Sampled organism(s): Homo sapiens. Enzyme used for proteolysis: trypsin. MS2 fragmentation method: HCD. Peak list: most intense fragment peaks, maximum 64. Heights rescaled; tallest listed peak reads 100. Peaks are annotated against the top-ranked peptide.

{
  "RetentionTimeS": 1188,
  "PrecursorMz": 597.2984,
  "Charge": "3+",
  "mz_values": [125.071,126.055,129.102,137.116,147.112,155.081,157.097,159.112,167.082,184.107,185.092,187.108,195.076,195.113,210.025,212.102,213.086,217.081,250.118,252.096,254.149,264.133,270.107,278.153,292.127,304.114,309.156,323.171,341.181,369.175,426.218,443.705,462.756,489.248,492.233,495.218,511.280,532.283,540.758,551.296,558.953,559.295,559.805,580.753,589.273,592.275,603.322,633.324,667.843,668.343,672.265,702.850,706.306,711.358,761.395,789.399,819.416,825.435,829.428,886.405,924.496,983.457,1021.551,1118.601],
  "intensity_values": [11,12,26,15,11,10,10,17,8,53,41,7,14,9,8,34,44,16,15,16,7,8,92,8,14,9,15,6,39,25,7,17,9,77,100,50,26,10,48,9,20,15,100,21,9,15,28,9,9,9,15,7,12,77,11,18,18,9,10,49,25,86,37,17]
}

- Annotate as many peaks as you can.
  129.102 -> y1-H2O, 147.112 -> y1, 185.092 -> a2, 195.076 -> b2-H2O, 195.113 -> y3 2+, 213.086 -> b2, 252.096 -> b3-H2O, 254.149 -> internal PGV, 270.107 -> b3, 304.114 -> internal SES, 341.181 -> a4, 369.175 -> b4, 462.756 -> y8 2+, 511.280 -> y9 2+, 551.296 -> y10-NH3 2+, 558.953 -> y16 3+, 559.805 -> y10 2+, 603.322 -> y11 2+, 667.843 -> y12 2+, 668.343 -> y12 2+ M+1, 702.850 -> y13-NH3 2+, 711.358 -> y13 2+, 789.399 -> y15 2+, 924.496 -> y8, 1021.551 -> y9, 1118.601 -> y10

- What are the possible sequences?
  DPGVSESPPPGRQPNQK
Posterior probability: 99%